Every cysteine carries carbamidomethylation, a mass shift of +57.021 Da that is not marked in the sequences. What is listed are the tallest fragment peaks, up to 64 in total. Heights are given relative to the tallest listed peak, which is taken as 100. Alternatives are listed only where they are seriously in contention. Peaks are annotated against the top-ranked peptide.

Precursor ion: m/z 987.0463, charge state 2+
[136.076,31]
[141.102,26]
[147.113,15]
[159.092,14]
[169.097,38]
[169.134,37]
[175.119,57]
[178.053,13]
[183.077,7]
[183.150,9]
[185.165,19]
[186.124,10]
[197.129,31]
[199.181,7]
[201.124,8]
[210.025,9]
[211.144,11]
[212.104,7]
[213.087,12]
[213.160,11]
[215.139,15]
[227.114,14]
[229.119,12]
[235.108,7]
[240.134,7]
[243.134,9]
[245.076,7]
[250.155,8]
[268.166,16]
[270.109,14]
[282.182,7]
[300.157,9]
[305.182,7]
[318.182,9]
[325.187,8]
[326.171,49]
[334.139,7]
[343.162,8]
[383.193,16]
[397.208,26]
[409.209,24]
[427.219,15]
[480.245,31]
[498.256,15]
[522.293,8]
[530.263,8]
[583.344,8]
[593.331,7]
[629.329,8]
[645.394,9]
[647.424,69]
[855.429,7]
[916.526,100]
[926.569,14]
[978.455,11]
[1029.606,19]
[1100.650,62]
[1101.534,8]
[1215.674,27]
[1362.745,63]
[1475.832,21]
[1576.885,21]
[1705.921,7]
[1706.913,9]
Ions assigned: no assignments
Candidate: no peptide assigned

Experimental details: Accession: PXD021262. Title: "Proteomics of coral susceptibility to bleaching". Protein cleavage by trypsin. Measured on Q Exactive (HCD).